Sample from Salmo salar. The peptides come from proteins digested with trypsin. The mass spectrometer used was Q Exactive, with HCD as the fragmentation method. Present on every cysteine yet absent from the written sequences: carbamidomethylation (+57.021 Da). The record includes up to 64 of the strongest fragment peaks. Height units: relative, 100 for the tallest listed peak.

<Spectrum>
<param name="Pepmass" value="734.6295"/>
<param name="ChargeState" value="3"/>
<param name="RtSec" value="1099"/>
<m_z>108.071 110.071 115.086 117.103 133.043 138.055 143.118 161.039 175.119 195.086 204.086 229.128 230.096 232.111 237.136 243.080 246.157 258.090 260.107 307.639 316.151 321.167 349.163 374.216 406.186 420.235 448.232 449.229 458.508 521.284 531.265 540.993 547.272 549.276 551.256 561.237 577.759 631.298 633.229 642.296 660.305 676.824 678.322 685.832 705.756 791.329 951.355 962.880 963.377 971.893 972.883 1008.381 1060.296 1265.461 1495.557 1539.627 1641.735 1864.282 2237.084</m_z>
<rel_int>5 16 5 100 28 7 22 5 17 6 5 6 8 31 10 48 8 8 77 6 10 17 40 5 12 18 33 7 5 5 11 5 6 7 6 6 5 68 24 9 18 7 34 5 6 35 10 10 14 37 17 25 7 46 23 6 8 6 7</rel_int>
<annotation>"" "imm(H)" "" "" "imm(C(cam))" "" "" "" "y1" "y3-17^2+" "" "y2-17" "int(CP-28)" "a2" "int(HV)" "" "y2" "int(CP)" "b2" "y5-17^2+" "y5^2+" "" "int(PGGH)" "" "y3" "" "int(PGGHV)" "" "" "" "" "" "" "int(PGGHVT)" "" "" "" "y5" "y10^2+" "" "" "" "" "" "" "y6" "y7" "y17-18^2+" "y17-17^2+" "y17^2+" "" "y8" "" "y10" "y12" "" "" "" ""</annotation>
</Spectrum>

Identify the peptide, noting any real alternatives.
- VCPGGHVTEPCGCCPQCAR [99%]